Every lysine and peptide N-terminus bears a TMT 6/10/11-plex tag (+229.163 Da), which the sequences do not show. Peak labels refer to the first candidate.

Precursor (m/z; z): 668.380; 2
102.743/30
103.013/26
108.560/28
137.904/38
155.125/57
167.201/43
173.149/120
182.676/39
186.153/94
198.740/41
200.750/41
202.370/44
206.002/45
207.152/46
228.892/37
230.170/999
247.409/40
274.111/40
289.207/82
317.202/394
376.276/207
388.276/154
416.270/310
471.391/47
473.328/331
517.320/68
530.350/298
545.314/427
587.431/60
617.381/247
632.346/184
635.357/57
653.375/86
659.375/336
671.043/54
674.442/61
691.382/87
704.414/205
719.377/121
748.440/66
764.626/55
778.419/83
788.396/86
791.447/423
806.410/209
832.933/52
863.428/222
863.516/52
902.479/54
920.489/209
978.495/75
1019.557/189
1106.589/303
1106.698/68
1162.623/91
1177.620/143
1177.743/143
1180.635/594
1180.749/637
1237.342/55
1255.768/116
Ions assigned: 230.170 cleaved tag; 289.207 a1+; 317.202 b1+; 376.276 y1+; 388.276 a2+; 416.270 b2+; 473.328 y2+; 517.320 a3+; 530.350 y3+; 545.314 b3+; 617.381 y4+; 632.346 b4+; 659.375 p-H2O++; 691.382 a5+; 704.414 y5+; 719.377 b5+; 778.419 a6+; 788.396 b6-H2O+; 791.447 y6+; 806.410 b6+; 863.428 b7+; 902.479 y7-H2O+; 920.489 y7+; 1019.557 y8+
Assignment: SVESSSGPK
How sure: confident, 99%
Elemental formula: C51[13C]8H100N12[15N]2O20 | Monoisotopic mass: 1334.7447 Da | Matched intensity: 62% | From protein: Ataxin 2 (ATXN2, A0A8C0P9I1) | Position in protein: 325-333 | Protein's organism: Canis lupus | Measured neutral mass: 1334.745 Da | Residues whose order the peaks leave open: none

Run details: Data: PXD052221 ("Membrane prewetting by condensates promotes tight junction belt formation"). This sample is of Canis lupus familiaris origin. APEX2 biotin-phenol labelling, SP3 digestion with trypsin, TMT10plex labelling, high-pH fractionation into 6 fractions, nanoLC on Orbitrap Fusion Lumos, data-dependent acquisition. Sample conditions: strain: MDCK-II. The digestion used trypsin. Data acquired on Orbitrap Fusion Lumos.